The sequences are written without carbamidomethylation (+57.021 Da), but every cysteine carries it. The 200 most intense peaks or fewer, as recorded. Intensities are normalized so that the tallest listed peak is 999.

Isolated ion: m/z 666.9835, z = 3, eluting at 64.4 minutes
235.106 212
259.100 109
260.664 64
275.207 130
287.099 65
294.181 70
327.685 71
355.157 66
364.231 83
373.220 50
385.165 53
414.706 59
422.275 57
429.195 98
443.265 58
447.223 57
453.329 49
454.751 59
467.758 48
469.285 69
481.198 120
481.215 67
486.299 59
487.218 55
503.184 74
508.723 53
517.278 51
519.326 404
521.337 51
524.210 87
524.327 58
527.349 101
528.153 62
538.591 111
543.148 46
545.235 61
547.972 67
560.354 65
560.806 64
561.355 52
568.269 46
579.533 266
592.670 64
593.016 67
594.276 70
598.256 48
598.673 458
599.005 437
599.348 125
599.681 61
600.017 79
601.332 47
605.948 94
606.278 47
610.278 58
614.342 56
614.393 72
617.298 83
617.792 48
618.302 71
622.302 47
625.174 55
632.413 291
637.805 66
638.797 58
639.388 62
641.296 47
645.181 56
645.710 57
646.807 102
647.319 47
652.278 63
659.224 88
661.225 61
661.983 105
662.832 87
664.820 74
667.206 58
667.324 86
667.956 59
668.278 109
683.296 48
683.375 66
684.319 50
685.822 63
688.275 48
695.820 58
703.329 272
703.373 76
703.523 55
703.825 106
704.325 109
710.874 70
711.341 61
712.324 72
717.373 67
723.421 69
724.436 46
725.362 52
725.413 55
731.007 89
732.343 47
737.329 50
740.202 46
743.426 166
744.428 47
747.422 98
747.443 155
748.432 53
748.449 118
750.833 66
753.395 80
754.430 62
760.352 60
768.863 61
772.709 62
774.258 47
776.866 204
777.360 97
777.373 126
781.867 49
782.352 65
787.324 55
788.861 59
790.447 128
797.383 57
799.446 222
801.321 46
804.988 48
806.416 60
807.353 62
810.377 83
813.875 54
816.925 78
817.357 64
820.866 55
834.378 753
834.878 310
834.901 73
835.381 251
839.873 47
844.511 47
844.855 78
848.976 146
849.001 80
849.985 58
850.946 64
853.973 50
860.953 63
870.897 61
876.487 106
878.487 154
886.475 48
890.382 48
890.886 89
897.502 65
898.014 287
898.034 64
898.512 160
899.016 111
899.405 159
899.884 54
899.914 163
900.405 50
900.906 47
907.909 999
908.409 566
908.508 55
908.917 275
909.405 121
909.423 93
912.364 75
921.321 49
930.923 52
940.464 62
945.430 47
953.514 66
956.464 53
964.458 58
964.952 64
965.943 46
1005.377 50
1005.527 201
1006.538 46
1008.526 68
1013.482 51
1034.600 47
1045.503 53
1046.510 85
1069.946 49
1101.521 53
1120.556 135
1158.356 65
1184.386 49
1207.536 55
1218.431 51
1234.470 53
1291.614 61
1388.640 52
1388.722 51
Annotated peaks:
ion	m/z
y2 +KK	275.21
y3 +F	422.28
y4 +P	519.33
y5 +L	632.41
y6 +D	747.44
y7 +E	876.49
y8 +E	1005.53
y9 +D	1120.56
y10^2 +N	617.79
y11 +G	1291.61
y12^2 +N	703.33
y13^2 +F	776.87
y14^2 +D	834.38
y15^2 +F	907.91
y16^2 +L	964.46
b4	447.22
y11-NH3^2	637.81
y12-NH3	1388.64
y15-NH3^2	899.41
int GND	287.10
int PFK	373.22
int FDFN	524.21
y12^2 13C	703.83
y12^2 13C2	704.33
y6 13C	748.45
y13^2 13C	777.36
y13^2 13C	777.37
y14^2 13C	834.88
y14^2 13C2	835.38
y15-NH3^2 13C	899.91
y15^2 13C	908.41
y15^2 13C2	908.92
y15^2 13C3	909.42
y16^2 13C	964.95
y8 13C	1006.54
Putative peptide: ALFDFNGNDEEDLPFKK (prob. 0.99)
Formula: C91H131N21O30; Monoisotopic mass: 1997.9371 Da; Precursor error: -4.2 ppm; Bond coverage: 15 of 16; Protein match: Adapter molecule crk (CRK, P46108); Species: Homo sapiens; Residues whose order the peaks leave open: none

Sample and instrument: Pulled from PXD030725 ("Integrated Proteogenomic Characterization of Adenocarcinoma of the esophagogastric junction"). Sample source (organism): Homo sapiens. Experimental condition: material: esophagogastric junction tissue. Protease for the digest: trypsin. Measurements were performed with autoflex as the instrument.